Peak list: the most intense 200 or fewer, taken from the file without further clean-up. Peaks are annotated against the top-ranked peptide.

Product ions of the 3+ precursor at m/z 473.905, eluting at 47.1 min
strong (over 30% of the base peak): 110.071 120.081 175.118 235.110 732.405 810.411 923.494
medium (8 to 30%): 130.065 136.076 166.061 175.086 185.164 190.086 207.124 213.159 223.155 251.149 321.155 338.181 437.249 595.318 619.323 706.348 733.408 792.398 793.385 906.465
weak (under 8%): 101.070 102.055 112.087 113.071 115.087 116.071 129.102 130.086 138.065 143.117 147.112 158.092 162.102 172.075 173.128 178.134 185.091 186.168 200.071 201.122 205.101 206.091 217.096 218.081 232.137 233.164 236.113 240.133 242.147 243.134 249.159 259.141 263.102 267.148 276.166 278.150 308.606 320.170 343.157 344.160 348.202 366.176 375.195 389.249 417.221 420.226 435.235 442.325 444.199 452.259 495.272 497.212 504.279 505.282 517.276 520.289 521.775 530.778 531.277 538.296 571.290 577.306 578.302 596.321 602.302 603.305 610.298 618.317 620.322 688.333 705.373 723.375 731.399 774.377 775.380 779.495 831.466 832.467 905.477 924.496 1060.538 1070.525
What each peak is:
175.12,y1
338.18,y2
437.25,y3
538.30,y4
595.32,y5
723.38,y6
810.41,y7
923.49,y8
530.78,y9++
263.10,b2
497.21,b4
610.30,b5
158.09,y1-NH3
320.17,y2-H2O
321.16,y2-NH3
420.23,y3-NH3
520.29,y4-H2O
577.31,y5-H2O
706.35,y6-NH3
792.40,y7-H2O
793.39,y7-NH3
905.48,y8-H2O
906.47,y8-NH3
521.78,y9-H2O++
235.11,a2
173.13,int. LS-CO
201.12,int. LS
223.16,int. HL-CO
251.15,int. HL
348.20,int. PHL
435.24,int. PHLS
495.27,int. FPHL
101.07,imm Q
110.07,imm H
112.09,imm R-NH3
120.08,imm F
136.08,imm Y
236.11,a2 iso1
596.32,y5 iso1
924.50,y8 iso1
Leading candidate: DFPHLSQGTVYR
Confidence in the match: 99%
Modified residues: none
Explained intensity: 63%
Bonds covered: 10 of 11
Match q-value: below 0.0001
Precursor neutral mass: 1418.693 Da
Residues the ladder does not order: D1-F2

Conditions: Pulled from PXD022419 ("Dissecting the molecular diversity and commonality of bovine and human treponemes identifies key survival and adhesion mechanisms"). Recorded for this sample: material: cell pellet. Digested with trypsin. Note that the instrument was Q Exactive.